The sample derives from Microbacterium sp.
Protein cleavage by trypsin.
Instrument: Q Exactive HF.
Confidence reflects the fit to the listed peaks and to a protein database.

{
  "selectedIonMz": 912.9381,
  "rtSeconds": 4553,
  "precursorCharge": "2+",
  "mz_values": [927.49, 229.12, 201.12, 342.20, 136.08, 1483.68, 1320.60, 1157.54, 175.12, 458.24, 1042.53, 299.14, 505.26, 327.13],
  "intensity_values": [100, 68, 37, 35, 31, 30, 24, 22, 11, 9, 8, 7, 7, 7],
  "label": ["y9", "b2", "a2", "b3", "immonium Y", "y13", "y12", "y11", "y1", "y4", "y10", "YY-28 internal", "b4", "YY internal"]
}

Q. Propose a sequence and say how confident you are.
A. DLIYYDDPGTTLGPER, probability 99%

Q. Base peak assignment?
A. The peak at m/z 927.49 is assigned to y9, which represents the last 9 residues (PGTTLGPER), charge 1+.

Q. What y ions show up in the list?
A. y1, y4, y9, y10, y11, y12 and y13.

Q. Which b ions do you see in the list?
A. b2, b3 and b4.